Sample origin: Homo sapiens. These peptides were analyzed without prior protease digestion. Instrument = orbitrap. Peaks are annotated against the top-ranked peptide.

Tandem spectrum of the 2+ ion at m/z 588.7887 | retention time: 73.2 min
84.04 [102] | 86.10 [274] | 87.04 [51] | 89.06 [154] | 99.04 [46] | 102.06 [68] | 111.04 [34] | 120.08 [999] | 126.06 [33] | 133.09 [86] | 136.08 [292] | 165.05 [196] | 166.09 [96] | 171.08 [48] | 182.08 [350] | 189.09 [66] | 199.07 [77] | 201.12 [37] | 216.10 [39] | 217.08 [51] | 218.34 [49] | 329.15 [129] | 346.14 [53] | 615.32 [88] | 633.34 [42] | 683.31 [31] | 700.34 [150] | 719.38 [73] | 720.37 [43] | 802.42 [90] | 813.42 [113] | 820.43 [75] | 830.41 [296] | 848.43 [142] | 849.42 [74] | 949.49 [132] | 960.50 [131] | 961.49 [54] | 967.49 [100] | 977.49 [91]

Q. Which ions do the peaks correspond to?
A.
- 182.08: y1 +Y
- 329.15: y2 +F
- 700.34: y5 +RSQ
- 813.42: y6 +L
- 960.50: y7 +F
- 217.08: b2 +ES
- 633.34: b5 +FLR
- 720.37: b6 +S
- 848.43: b7 +Q
- 683.31: y5-NH3
- 199.07: b2-H2O
- 346.14: b3-H2O
- 615.32: b5-H2O
- 830.41: b7-H2O
- 977.49: b8-H2O
- 102.06: a1
- 189.09: a2
- 820.43: a7
- 216.10: internal-SQ
- 86.10: Imm-L/I
- 120.08: Imm-F
- 136.08: Imm-Y

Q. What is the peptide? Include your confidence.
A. ESFLRSQFY
Confidence in the match: very high
Also possible: none

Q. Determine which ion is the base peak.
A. m/z 120.08: Imm-F, the immonium ion of phenylalanine.

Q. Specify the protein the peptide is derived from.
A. Sestrin-3 (SESN3, P58005), residues 87 to 95.

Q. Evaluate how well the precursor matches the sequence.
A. m/z (calc) = 588.7878; error = +1.5 ppm.

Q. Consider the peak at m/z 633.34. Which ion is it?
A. m/z 633.34 represents b5, namely the first 5 residues (ESFLR), charge 1+.